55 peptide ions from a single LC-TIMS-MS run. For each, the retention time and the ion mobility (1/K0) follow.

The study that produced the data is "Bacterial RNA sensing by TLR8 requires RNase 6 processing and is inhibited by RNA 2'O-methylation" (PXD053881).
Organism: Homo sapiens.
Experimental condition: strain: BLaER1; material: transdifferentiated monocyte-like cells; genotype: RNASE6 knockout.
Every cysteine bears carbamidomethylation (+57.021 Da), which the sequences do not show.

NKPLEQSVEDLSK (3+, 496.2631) RT 32.0 min; 1/K0 = 0.790
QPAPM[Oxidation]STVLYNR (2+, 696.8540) RT 26.5 min; 1/K0 = 0.975
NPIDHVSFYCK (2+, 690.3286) RT 39.2 min; 1/K0 = 0.959
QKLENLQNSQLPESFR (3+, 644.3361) RT 47.4 min; 1/K0 = 0.837
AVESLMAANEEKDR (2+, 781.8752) RT 21.9 min; 1/K0 = 1.083
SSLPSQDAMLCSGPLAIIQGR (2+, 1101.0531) RT 84.6 min; 1/K0 = 1.208
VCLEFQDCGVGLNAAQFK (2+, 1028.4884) RT 74.8 min; 1/K0 = 1.195
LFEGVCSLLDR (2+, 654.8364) RT 77.1 min; 1/K0 = 0.953
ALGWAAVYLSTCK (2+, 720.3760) RT 74.2 min; 1/K0 = 0.987
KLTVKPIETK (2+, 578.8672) RT 9.6 min; 1/K0 = 0.950
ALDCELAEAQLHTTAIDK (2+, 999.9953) RT 56.4 min; 1/K0 = 1.235
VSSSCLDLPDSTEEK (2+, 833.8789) RT 39.7 min; 1/K0 = 1.073
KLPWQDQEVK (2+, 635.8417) RT 31.0 min; 1/K0 = 0.945
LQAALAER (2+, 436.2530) RT 15.5 min; 1/K0 = 0.786
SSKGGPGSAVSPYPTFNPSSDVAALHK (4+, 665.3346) RT 56.1 min; 1/K0 = 0.934
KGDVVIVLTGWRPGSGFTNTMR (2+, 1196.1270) RT 73.1 min; 1/K0 = 1.362
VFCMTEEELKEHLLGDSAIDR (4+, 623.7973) RT 72.8 min; 1/K0 = 0.856
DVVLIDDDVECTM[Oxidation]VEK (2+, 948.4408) RT 63.2 min; 1/K0 = 1.112
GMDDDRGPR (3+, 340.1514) RT 4.5 min; 1/K0 = 0.678
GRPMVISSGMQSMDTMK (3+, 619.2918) RT 45.5 min; 1/K0 = 0.923
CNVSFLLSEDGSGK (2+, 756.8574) RT 58.2 min; 1/K0 = 1.025
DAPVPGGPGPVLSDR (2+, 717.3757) RT 45.8 min; 1/K0 = 0.988
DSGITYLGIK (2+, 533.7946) RT 56.5 min; 1/K0 = 0.870
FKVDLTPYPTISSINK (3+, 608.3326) RT 70.0 min; 1/K0 = 0.816
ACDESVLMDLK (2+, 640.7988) RT 55.7 min; 1/K0 = 0.958
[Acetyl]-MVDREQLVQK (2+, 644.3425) RT 34.6 min; 1/K0 = 0.956
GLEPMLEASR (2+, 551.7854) RT 40.5 min; 1/K0 = 0.891
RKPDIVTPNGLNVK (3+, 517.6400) RT 27.7 min; 1/K0 = 0.798
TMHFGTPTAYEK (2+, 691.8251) RT 29.0 min; 1/K0 = 0.962
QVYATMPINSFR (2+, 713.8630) RT 60.2 min; 1/K0 = 0.975
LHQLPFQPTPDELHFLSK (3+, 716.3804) RT 73.0 min; 1/K0 = 0.883
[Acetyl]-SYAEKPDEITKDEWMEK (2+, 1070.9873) RT 53.3 min; 1/K0 = 1.216
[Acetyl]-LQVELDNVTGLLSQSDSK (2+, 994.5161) RT 88.2 min; 1/K0 = 1.165
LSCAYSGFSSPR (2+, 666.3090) RT 34.2 min; 1/K0 = 0.950
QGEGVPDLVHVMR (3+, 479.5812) RT 54.4 min; 1/K0 = 0.803
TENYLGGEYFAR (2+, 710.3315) RT 55.0 min; 1/K0 = 0.977
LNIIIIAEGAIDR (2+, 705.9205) RT 87.4 min; 1/K0 = 0.988
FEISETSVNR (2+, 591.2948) RT 34.7 min; 1/K0 = 0.881
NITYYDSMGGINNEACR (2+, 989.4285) RT 51.2 min; 1/K0 = 1.113
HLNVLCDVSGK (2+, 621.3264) RT 29.5 min; 1/K0 = 0.930
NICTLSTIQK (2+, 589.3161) RT 31.3 min; 1/K0 = 0.892
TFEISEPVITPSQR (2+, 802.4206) RT 62.8 min; 1/K0 = 1.039
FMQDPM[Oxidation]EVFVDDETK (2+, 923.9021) RT 64.8 min; 1/K0 = 1.114
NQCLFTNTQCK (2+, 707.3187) RT 22.5 min; 1/K0 = 0.975
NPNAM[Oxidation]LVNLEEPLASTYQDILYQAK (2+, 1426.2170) RT 89.0 min; 1/K0 = 1.423
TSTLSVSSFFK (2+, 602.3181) RT 71.3 min; 1/K0 = 0.906
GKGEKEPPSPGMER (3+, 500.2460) RT 6.8 min; 1/K0 = 0.725
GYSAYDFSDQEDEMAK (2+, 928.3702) RT 51.4 min; 1/K0 = 1.096
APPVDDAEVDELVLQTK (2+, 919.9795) RT 71.6 min; 1/K0 = 1.133
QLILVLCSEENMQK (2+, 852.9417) RT 69.0 min; 1/K0 = 1.076
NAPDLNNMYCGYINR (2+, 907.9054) RT 62.2 min; 1/K0 = 1.069
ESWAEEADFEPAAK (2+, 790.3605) RT 55.7 min; 1/K0 = 1.021
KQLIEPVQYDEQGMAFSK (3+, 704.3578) RT 57.0 min; 1/K0 = 0.875
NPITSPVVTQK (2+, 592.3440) RT 26.1 min; 1/K0 = 0.913
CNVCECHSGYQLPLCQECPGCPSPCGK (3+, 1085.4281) RT 49.6 min; 1/K0 = 1.027